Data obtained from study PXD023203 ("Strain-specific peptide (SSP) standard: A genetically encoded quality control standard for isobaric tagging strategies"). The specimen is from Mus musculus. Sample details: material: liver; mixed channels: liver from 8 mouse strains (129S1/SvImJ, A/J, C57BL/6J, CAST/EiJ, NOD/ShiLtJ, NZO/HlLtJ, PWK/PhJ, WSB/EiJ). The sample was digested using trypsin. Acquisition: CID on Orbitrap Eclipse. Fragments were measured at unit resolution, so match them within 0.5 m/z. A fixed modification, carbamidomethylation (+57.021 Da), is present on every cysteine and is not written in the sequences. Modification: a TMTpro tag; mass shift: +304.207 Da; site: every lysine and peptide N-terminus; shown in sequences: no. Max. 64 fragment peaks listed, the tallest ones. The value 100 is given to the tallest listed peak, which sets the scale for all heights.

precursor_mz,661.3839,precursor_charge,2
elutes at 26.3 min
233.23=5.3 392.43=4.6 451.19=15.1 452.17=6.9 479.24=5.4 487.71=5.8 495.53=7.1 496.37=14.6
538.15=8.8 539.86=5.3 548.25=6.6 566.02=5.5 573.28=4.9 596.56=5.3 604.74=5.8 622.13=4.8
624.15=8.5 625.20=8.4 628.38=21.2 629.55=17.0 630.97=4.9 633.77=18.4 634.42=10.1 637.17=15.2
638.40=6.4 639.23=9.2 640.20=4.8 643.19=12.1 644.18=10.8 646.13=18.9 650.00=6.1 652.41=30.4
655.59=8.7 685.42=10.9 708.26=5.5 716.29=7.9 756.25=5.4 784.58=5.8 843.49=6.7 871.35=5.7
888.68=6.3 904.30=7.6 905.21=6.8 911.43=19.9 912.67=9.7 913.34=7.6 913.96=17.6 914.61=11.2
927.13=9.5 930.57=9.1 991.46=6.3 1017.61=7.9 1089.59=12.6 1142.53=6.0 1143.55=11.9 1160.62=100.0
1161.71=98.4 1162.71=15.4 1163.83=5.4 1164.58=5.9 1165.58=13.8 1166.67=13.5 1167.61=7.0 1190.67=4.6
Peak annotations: 538.15 (y2 +SK), 685.42 (y3 +F), 843.49 (y5 +GT), 930.57 (y6 +S), 479.24 (b2 +SS), 637.17 (b4 +GT), 871.35 (b6 +FS), 913.34 (y6-NH3), 451.19 (y1 or a2), 652.41 (precursor-H2O++)
Putative IDs:
- SSGTFSK (0.45)